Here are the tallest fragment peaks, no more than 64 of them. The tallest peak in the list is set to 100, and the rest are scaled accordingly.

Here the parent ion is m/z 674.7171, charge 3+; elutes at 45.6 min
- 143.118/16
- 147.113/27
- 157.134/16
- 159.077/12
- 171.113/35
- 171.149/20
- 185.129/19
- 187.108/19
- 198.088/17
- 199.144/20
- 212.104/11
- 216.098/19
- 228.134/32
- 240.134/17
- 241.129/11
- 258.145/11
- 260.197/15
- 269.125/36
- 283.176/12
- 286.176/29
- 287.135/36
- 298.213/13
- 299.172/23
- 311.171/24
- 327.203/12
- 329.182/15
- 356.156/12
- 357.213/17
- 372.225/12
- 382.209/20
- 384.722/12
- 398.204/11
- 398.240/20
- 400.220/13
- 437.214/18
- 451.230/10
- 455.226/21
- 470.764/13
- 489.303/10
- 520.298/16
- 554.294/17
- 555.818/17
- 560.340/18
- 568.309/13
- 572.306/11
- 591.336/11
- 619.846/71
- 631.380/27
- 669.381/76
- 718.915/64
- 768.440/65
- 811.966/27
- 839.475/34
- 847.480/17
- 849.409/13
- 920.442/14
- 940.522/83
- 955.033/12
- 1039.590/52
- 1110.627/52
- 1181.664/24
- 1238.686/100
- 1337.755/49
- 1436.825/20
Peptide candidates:
#1 IGGTASVVVGAAVTAHAAASAIK (prob. 99%)
Error: +1.3 ppm | Share of listed intensity explained: 86% | Cleavages seen: 19 of 22 | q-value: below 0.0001 | Source protein: Uptake hydrogenase small subunit (hoxK, P31892) | Location: 325-347 | Species: Cupriavidus necator | Order not shown by the fragments: S6-V7, A19-A21
Interpreted peaks: y1 at 147.113 | y2 at 260.197 | y5 at 489.303 | y6 at 560.340 | y7 at 631.380 | y8 at 768.440 | y8(2+) at 384.722 | y9 at 839.475 | y10 at 940.522 | y10(2+) at 470.764 | y11 at 1039.590 | y11(2+) at 520.298 | y12 at 1110.627 | y12(2+) at 555.818 | y13 at 1181.664 | y13(2+) at 591.336 | y14 at 1238.686 | y14(2+) at 619.846 | y15 at 1337.755 | y15(2+) at 669.381 | y16 at 1436.825 | y16(2+) at 718.915 | y18(2+) at 811.966 | y19(2+) at 847.480 | y22(2+) at 955.033 | b2 at 171.113 | b3 at 228.134 | b4 at 329.182 | b5 at 400.220 | b4-H2O at 311.171 | b5-H2O at 382.209 | b7-H2O at 568.309 | a2 at 143.118 | a5 at 372.225 | int AI-CO at 157.134 | int GT at 159.077 | int VV-CO at 171.149 | int AI at 185.129 | int SV at 187.108 | int GGT-H2O at 198.088 | int VV at 199.144 | int GGT at 216.098 | int ASV-H2O at 240.134 | int ASV at 258.145 | int SVV at 286.176 | int GGTA at 287.135 | int VVV at 298.213 | int VGAA at 299.172 | int VVGA at 327.203 | int ASVV at 357.213

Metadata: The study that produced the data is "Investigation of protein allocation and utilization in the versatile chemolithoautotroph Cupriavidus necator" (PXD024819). Material from Cupriavidus necator H16 was analysed. Conditions of this sample: strain: H16 (DSM 428); genome: GCA_000009285.2; material: whole cells; setting: chemostat steady state; medium: minimal medium, ammonium limitation (fructose carbon source); dilution rate: 0.25 per hour. Cleavage enzyme: trypsin. The fragmentation method was HCD, and the measurements were made on Q Exactive HF.